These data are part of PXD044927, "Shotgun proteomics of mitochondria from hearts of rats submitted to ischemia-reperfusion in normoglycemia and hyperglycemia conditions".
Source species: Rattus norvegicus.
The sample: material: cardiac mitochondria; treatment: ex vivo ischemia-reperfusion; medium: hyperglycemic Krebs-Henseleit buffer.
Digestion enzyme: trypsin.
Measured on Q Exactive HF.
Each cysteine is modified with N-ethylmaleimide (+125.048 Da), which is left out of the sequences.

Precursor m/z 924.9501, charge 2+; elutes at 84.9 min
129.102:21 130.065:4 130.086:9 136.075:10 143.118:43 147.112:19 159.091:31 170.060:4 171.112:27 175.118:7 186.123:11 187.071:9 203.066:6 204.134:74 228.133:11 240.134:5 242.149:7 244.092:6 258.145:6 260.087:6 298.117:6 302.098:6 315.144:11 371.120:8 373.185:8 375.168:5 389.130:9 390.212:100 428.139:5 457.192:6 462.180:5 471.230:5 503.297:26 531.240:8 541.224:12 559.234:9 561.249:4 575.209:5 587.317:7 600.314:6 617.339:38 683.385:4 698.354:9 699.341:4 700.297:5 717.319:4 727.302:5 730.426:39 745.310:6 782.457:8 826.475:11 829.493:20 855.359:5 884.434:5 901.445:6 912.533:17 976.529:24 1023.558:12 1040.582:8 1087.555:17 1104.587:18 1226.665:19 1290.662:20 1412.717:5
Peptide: GLSDGEWQM[+15.9949]VLNIWGK
Posterior probability: 99%
Competing matches: -
Modified residues: oxidation on M9 | Formula: C83H125N21O25S | Monoisotopic mass: 1847.8876 Da | Precursor error: -1.1 ppm | Intensity explained: 84% | Bonds covered: 12 of 15 | Protein: Myoglobin (Mb, Q9QZ76) | Precursor neutral mass: 1847.886 Da | Residues whose order the peaks leave open: G1-L2, D4-E6
Annotated peaks: 390.212 [y3]; 204.134 [y2]; 143.118 [a2]; 730.426 [y6]; 617.339 [y5]; 159.091 [imm. W]; 171.112 [b2]; 503.297 [y4]; 976.529 [y8]; 129.102 [y1-18]; 829.493 [y7]; 1290.662 [y10]; 1226.665 [y10-64]; 147.112 [y1]; 1104.587 [y9]; 1087.555 [y9-17]; 912.533 [y8-64]; 541.224 [b6-18]; 228.133 [int(LN)]; 186.123 [y2-18]; 315.144 [int(WQ)]; 559.234 [b6]; 187.071 [int(GE)]; 130.086 [y1-17]; 389.130 [int(SDGE)]; 1040.582 [y9-64]; 531.240 [a6]; 373.185 [y3-17]; 260.087 [int(SDG)]; 203.066 [int(SD)]; 258.145 [b3]; 745.310 [b7]; 302.098 [int(DGE)]; 600.314 [y5-17]; 727.302 [b7-18]; 462.180 [int(WQM[+15.9949])]; 375.168 [int(QM[+15.9949]V)]; 240.134 [b3-18]; 855.359 [b8-18]; 471.230 [int(NIWG)]; 561.249 [int(WQM[+15.9949]V)]; 717.319 [a7]